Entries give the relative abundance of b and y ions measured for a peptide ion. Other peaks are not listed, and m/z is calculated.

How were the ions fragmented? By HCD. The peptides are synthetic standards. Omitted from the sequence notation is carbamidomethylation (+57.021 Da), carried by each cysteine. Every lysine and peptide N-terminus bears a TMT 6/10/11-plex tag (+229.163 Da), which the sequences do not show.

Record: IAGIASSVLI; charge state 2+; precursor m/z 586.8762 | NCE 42
584.397   100% "b4";
471.313   55% "b3";
343.254   50% "b1";
655.434   41% "b5";
829.498   38% "b7";
742.466   29% "b6";
245.186   18% "y2";
414.291   15% "b2";
830.498   11% "y9";
132.102   7% "y1";
928.567   4% "b8";
344.254   2% "y3"

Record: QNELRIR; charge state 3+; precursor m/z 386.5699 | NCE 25
279.198   100% "y4^2";
601.314   42% "b3";
175.119   16% "y1";
472.272   13% "b2";
435.753   12% "b5^2";
358.229   7% "b1";
288.203   6% "y2";
492.295   5% "b6^2";
400.741   2% "y6^2";
222.656   1% "y3^2";
714.398   1% "b4"

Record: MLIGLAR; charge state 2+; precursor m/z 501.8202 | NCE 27
175.119   100% "y1";
757.484   48% "b5";
644.400   37% "b4";
828.521   37% "b6";
642.430   30% "y6";
361.211   26% "b1";
474.295   26% "b2";
587.379   26% "b3";
529.346   15% "y5";
416.262   11% "y4"

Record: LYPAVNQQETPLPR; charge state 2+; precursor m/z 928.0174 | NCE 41
343.254   100% "b1";
506.318   41% "b2";
1349.717   24% "y12";
482.309   23% "y4";
674.407   21% "b4";
272.172   20% "y2";
583.356   18% "y5";
175.119   14% "y1";
773.476   13% "b5";
887.519   7% "b6";
1082.559   7% "y9";
1512.781   6% "y13";
712.399   5% "y6";
840.457   5% "y7";
603.370   4% "b3";
1181.627   4% "y10";
1252.664   4% "y11";
968.516   3% "y8";
1015.577   3% "b7";
1272.679   2% "b9";
385.256   1% "y3";
1143.636   1% "b8"